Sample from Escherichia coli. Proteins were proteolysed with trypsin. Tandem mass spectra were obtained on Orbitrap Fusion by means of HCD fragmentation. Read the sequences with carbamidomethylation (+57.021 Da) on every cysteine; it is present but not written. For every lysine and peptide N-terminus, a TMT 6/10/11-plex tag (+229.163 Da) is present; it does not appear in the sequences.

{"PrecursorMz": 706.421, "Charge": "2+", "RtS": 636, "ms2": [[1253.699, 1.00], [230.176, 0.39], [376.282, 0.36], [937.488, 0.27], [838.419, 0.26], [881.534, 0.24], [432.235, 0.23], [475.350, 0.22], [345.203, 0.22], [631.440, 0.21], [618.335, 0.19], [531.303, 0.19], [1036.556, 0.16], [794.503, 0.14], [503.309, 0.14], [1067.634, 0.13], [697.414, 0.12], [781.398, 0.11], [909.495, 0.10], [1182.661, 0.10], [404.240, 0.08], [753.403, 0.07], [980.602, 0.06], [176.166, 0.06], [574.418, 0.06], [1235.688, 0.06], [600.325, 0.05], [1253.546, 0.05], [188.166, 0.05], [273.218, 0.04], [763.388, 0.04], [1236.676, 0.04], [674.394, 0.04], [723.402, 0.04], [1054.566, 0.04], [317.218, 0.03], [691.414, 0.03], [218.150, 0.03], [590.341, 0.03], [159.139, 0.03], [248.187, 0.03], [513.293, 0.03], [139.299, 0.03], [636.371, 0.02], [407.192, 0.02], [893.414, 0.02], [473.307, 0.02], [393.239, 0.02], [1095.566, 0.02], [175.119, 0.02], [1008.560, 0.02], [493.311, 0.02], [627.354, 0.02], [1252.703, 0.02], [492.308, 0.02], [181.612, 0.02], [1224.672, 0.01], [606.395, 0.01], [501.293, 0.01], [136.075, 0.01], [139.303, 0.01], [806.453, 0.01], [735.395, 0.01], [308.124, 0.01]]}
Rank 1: DSVSYGVVK
Estimated confidence: near certain
Other candidates: none close
Mods: only the fixed ones
Formula: C58[13C]8H108N12[15N]2O19
Theoretical neutral mass: 1410.8124 Da
Intensity explained: 61%
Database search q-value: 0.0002
Taxon: Escherichia coli
Order taken from the database: none
Fragment assignments:
376.282: y1
475.350: y2
574.418: y3
631.440: y4
794.503: y5
881.534: y6
980.602: y7
1067.634: y8
345.203: b1
432.235: b2
531.303: b3
618.335: b4
781.398: b5
838.419: b6
937.488: b7
1036.556: b8
513.293: b3-18
600.325: b4-18
763.388: b5-18
404.240: a2
503.309: a3
590.341: a4
753.403: a5
909.495: a7
1008.560: a8
697.414: precursor-18^2
308.124: SYG internal
407.192: VSYG internal
136.075: imm Y